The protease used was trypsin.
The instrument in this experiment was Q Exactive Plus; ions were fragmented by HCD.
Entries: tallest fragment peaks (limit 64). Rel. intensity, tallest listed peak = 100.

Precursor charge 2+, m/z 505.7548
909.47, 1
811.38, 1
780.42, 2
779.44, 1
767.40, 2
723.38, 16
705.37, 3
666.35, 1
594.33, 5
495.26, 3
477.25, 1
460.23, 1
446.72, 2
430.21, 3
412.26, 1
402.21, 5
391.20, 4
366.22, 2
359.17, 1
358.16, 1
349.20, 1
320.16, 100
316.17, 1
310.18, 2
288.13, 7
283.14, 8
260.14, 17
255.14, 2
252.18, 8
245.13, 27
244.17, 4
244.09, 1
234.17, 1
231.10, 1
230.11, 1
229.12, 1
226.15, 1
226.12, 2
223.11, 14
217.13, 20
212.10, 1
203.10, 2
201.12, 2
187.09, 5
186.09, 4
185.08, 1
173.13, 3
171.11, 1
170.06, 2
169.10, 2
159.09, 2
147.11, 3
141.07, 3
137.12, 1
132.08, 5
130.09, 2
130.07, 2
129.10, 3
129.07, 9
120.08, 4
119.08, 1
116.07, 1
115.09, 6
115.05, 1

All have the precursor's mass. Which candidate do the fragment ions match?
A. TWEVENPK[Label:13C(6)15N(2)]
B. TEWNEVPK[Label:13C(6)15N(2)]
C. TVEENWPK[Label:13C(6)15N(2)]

Final answer: A, TWEVENPK[Label:13C(6)15N(2)]. b and y ion matches: 7 for A, 5 for B and 3 for C.

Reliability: 99%
Ion assignments: 137.12 [y1-H2O], 159.09 [immonium W], 234.17 [y2-H2O], 252.18 [y2], 260.14 [a2], 288.13 [b2], 349.20 [y3-NH3], 358.16 [internal EVE], 366.22 [y3], 446.72 [y7-NH3^2], 477.25 [y4-H2O], 495.26 [y4], 594.33 [y5], 705.37 [y6-H2O], 723.38 [y6], 909.47 [y7]